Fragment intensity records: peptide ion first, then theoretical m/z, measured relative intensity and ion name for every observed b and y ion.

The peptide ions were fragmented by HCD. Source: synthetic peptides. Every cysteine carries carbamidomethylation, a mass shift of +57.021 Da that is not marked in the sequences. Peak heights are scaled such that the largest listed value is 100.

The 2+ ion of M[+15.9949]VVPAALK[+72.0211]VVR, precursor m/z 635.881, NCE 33
175.119 3 y1
247.111 26 b2
274.187 1 y2
346.180 29 b3
373.256 1 y3
443.232 1 b4
463.295 8 y8²⁺
512.829 1 y9²⁺
573.372 2 y4
585.307 1 b6
686.456 2 y5
757.493 5 y6
828.530 5 y7
925.583 100 y8
1024.651 14 y9
1123.720 1 y10

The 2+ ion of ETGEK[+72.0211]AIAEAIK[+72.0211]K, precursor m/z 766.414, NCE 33
147.113 72 y1
231.098 26 b2
288.119 16 b3
347.229 100 y2
401.203 16 b7²⁺
460.313 41 y3
531.350 16 y4
660.393 16 y5
731.430 66 y6
801.399 15 b7
844.514 20 y7

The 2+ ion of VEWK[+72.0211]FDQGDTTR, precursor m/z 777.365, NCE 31
175.119 17 y1
229.118 31 b2
276.167 5 y2
339.164 1 y6²⁺
377.214 27 y3
396.678 1 y7²⁺
415.198 9 b3
439.208 2 b6²⁺
492.241 4 y4
549.263 28 y5
570.270 11 y9²⁺
589.262 3 b9²⁺
615.314 10 b4
663.310 13 y10²⁺
677.321 43 y6
762.382 2 b5
792.348 42 y7
877.409 2 b6
939.417 100 y8
1005.468 1 b7
1062.489 2 b8
1139.533 38 y9
1278.564 1 b10
1325.612 16 y10
1454.655 2 y11

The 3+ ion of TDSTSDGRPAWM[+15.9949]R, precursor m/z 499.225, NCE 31
175.119 17 y1
217.082 71 b2
304.114 9 b3
322.154 1 y2
338.665 2 y5²⁺
405.162 1 b4
416.716 1 y6²⁺
445.227 44 y7²⁺
492.194 3 b5
502.740 7 y8²⁺
508.234 1 y3
546.256 33 y9²⁺
579.271 1 y4
596.780 29 y10²⁺
607.221 1 b6
640.296 100 y11²⁺
676.324 9 y5
697.810 29 y12²⁺
820.343 1 b8
832.425 1 y6
988.433 1 b10
1004.473 1 y8

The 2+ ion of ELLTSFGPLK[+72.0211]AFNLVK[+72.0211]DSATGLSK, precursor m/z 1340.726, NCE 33
147.113 16 y1
234.145 30 y2
243.134 56 b2
347.229 9 y3
356.218 20 b3
404.250 39 y4
457.266 15 b4
505.298 42 y5
544.298 6 b5
576.335 29 y6
663.367 75 y7
691.366 6 b6
726.391 6 y13²⁺
778.394 55 y8
967.036 8 y17²⁺
978.510 100 y9
995.546 6 y18²⁺
1077.579 55 y10
1190.663 37 y11
1229.678 18 b11
1304.706 48 y12
1451.774 56 y13
1522.811 83 y14
1722.927 18 y15
1933.064 18 y17
1990.086 20 y18

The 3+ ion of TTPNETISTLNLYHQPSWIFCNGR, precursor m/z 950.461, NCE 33
175.119 9 y1
203.103 8 b2
232.140 6 y2
346.183 2 y3
506.214 6 y4
653.282 15 y5
701.328 4 y11²⁺
766.366 7 y6
782.859 3 y12²⁺
793.396 5 b14²⁺
896.423 5 y14²⁺
952.446 6 y7
952.965 4 y15²⁺
1003.489 5 y16²⁺
1039.478 6 y8
1047.005 22 y17²⁺
1103.547 11 y18²⁺
1136.531 100 y9
1154.071 8 y19²⁺
1218.592 6 y20²⁺
1264.589 26 y10
1275.613 6 y21²⁺
1324.140 6 y22²⁺
1401.648 20 y11
1564.711 13 y12
1791.838 3 y14

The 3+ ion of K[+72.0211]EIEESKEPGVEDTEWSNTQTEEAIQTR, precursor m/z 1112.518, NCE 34
175.119 30 y1
276.167 18 y2
330.166 89 b2
404.225 61 y3
443.250 54 b3
517.309 32 y4
572.293 17 b4
588.346 54 y5
701.335 15 b5
717.389 40 y6
846.432 42 y7
947.479 100 y8
1045.505 67 b8
1075.538 46 y9
1146.025 11 y20²⁺
1176.585 51 y10
1274.594 17 y22²⁺
1290.628 54 y11
1298.647 12 b11
1377.661 100 y12
1563.740 36 y13
1772.807 11 b15

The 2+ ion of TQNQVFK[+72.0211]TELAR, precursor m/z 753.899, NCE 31
175.119 30 y1
230.114 92 b2
246.156 23 y2
344.156 17 b3
359.240 18 y3
468.761 2 y7²⁺
472.215 28 b4
488.283 13 y4
571.283 15 b5
589.330 48 y5
639.346 1 y10²⁺
718.352 2 b6
789.446 48 y6
936.515 100 y7
1035.583 56 y8
1163.642 12 y9
1261.642 7 b10
1277.685 56 y10
1405.743 3 y11